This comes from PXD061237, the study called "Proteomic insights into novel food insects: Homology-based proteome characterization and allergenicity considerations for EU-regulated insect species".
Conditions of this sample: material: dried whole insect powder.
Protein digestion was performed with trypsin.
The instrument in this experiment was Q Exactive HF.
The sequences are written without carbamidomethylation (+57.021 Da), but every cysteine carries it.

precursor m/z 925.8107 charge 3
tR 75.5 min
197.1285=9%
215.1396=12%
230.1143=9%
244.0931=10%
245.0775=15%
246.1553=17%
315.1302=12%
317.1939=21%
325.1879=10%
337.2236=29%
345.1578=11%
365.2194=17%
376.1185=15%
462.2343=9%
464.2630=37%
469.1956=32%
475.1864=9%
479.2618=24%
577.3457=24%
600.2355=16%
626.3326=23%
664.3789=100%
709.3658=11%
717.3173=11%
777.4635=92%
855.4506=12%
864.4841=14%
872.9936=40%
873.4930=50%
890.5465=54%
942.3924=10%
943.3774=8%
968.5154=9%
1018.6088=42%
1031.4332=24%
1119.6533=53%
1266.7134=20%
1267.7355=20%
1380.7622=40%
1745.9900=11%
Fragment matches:
| m/z | ion |
|---|---|
| 246.16 | y2 +AR |
| 317.19 | y3 +A |
| 464.26 | y4 +F |
| 577.35 | y5 +L |
| 664.38 | y6 +S |
| 777.46 | y7 +L |
| 890.55 | y8 +L |
| 1018.61 | y9 +Q |
| 1119.65 | y10 +T |
| 1266.71 | y11 +F |
| 1380.76 | y12 +N |
| 872.99 | y16^2+ |
| 717.32 | b6 |
| 1031.43 | b9 +NEA |
| 864.48 | y16-NH3^2+ |
| 469.20 | b4-H2O |
| 600.24 | b5-H2O |
| 942.39 | b8-H2O |
| 943.38 | b8-NH3 |
| 215.14 | a2 |
| 230.11 | TQ internal |
| 244.09 | NE internal |
| 245.08 | DE internal |
| 315.13 | NEA internal |
| 325.19 | PIN internal |
| 345.16 | MVN internal |
| 365.22 | PGPI internal |
| 376.12 | DEM internal |
| 475.19 | DEMV internal |
| 479.26 | PGPIN internal |
| 626.33 | PGPINF internal |
| 873.49 | y16^2+ 13C |
Top hit: ELDEMVNEAPGPINFTQLLSLFAAR, near certain, 99%
PTMs: none
Monoisotopic mass: 2774.3949 Da
Mass error: +5.5 ppm
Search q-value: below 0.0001
From protein: Myosin regulatory light chain (A0A9E7YWL6)
Position in protein: 99-123
Neutral mass: 2774.410 Da